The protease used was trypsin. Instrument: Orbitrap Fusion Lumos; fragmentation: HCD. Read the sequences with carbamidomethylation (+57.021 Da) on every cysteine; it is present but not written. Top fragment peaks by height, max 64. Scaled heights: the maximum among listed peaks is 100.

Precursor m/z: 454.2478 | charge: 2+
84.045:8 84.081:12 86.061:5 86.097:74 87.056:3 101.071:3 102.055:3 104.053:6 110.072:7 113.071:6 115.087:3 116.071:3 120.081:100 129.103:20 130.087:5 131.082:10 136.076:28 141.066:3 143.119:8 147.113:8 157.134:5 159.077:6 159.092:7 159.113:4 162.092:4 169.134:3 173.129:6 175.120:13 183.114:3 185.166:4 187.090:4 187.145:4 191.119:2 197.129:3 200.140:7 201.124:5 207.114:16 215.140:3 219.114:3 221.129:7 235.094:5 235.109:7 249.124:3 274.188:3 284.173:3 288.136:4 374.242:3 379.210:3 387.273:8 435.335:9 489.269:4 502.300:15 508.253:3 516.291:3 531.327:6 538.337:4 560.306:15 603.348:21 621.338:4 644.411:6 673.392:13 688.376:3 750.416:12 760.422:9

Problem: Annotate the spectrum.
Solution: imm F (120.081) | imm L/I (86.097) | y1-18 (129.103) | a2 (207.114) | y5 (560.306) | y6 (673.392) | imm K-17 (84.081) | y7 (760.422) | y1 (147.113) | b2 (235.109) | internal-SI-28 (173.129) | internal-SI (201.124) | y1-17 (130.087) | y4 (489.269) | imm N (87.056) | y3 (374.242) | internal-SI-18 (183.114)

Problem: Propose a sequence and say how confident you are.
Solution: FSIADNLK (99%)

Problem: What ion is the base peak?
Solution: The annotation at m/z 120.081 is imm F, which stands for the immonium ion of phenylalanine.